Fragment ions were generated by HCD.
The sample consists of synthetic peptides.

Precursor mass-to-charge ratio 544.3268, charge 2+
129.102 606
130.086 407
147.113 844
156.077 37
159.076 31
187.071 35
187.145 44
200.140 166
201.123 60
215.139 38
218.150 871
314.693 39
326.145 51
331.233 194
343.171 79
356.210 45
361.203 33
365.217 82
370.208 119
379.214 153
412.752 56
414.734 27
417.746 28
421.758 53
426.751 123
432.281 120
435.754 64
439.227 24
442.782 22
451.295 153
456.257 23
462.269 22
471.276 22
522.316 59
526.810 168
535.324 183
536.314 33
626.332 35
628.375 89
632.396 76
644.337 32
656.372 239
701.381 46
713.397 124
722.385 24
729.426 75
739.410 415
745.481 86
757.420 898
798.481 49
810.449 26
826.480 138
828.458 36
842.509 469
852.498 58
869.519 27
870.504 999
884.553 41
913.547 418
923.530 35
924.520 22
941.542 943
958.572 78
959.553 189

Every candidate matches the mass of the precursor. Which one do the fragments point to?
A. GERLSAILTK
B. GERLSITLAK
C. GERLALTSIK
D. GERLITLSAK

Option: B; peptide: GERLSITLAK. The b and y ion matches total 9 for A, 17 for B, 11 for C and 12 for D.

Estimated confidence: firm, 99%
Ions assigned:
147.113  y1
218.150  y2
331.233  y3
432.281  y4
632.396  y6
745.481  y7
451.295  y8^2
187.071  b2
343.171  b3
456.257  b4
656.372  b6
757.420  b7
379.214  b7^2
870.504  b8
435.754  b8^2
941.542  b9
471.276  b9^2
129.102  y1-H2O
130.086  y1-NH3
200.140  y2-H2O
201.123  y2-NH3
884.553  y8-NH3
442.782  y8-NH3^2
326.145  b3-NH3
439.227  b4-NH3
739.410  b7-H2O
370.208  b7-H2O^2
852.498  b8-H2O
426.751  b8-H2O^2
923.530  b9-H2O
924.520  b9-NH3
462.269  b9-H2O^2
159.076  a2
628.375  a6
729.426  a7
842.509  a8
913.547  a9
535.324  precursor-H2O^2
187.145  int. IT-CO
215.139  int. IT